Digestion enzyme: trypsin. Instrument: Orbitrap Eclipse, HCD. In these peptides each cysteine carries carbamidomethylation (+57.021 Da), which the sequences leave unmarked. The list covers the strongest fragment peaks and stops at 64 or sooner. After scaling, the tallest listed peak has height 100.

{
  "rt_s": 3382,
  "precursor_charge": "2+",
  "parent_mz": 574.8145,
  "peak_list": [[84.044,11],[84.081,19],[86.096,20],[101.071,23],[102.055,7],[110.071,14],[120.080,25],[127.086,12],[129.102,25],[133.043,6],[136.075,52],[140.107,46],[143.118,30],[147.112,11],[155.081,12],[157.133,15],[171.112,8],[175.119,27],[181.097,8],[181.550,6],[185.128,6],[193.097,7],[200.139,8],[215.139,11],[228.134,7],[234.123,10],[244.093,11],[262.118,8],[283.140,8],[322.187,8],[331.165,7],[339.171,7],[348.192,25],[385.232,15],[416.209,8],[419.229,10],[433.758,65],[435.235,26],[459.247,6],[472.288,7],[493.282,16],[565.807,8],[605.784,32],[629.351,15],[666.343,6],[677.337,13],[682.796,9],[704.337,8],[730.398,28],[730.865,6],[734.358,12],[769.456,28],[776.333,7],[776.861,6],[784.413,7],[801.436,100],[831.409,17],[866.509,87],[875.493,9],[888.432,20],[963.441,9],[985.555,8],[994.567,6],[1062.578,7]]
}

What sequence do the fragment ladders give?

Given a precursor m/z of 574.8145 and a charge of 2+, the neutral mass equals 1147.614 Da.

The y series goes from the C-terminus, and its starting value is water plus a proton (19.018):
y1 175.119: +156.101 = R
y2 322.187: +147.068 = F
y3 459.247: +137.060 = H
y5 629.351: +170.104 = a gap that fits A + V, or G + L/I (order open)
y6 730.398: +101.047 = T
y7 801.436: +71.038 = A
y ion 985.555: +184.119 = a gap that fits A + L/I (order open)
Subtract the last y ion from the whole peptide (MH+): 163.07 = Y

The b series is read from the N-terminus and starts from a proton (1.007):
b ion 348.192: +347.185 = a stretch of undetermined residues
b ion 419.229: +71.037 = A

That gives Y[184.119]AT[170.104]HFR; these steps do not settle the rest.

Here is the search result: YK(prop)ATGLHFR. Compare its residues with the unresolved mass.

K(prop) accounts for the 184.119 gap (calc. 184.121).
GL accounts for the 170.104 gap (calc. 170.106).
The peptide's calculated mass is 1147.614 Da.

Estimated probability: 90%
Ion assignments: 86.096 immonium L/I, 110.071 immonium H, 120.080 immonium F, 136.075 immonium Y, 175.119 y_1, 322.187 y_2, 331.165 b_2-17, 348.192 b_2, 419.229 b_3, 459.247 y_3, 493.282 y_8^2, 565.807 p-18^2, 629.351 y_5, 730.398 y_6, 784.413 y_7-17, 801.436 y_7, 985.555 y_8